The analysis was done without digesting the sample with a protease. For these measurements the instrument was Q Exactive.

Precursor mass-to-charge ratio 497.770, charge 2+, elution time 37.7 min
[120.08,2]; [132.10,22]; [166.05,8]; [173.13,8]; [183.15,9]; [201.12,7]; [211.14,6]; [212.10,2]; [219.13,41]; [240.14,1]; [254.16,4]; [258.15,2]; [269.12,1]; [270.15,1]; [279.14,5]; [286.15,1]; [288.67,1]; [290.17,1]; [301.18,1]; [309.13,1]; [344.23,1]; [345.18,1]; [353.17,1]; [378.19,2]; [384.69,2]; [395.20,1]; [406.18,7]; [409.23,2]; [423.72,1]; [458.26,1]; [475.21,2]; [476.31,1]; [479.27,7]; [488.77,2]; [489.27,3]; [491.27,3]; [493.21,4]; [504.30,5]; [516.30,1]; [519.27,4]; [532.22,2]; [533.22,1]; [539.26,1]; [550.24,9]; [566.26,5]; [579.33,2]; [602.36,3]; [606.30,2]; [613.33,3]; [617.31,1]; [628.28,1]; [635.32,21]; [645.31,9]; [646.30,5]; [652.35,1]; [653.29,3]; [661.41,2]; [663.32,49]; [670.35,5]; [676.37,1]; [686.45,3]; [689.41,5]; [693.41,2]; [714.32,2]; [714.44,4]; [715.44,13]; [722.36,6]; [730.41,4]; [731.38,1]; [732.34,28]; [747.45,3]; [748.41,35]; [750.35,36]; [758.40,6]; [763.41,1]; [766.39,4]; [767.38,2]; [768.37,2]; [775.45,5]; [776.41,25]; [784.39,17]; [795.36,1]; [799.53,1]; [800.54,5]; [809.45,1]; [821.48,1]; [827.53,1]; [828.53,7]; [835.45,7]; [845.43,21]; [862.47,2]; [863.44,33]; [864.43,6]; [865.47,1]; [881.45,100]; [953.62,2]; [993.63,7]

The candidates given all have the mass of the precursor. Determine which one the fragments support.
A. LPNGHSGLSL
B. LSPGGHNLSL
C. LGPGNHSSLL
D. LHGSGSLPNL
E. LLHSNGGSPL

A
In terms of matched b and y ions, the counts are 12 for A, 7 for B, 6 for C, 6 for D and 6 for E.

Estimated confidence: secure, 99%
Labelled peaks: 881.45 y9; 663.32 b7; 219.13 y2; 748.41 a8; 863.44 b9; 776.41 b8; 132.10 y1; 635.32 a7; 845.43 b9-H2O; 784.39 y8; 183.15 a2; 550.24 internal PNGHSG; 645.31 b7-H2O; 201.12 y2-H2O; 406.18 internal PNGH; 758.40 b8-H2O; 211.14 b2; 646.30 b7-NH3; 670.35 y7; 519.27 b5; 766.39 y8-H2O; 493.21 internal PNGHS; 613.33 y6; 491.27 a5; 606.30 b6; 258.15 internal SGL; 212.10 internal PN; 488.77 precursor-H2O^2+; 309.13 internal NGH; 345.18 internal SGLS; 458.26 y5-H2O; 269.12 internal PNG; 395.20 internal HSGL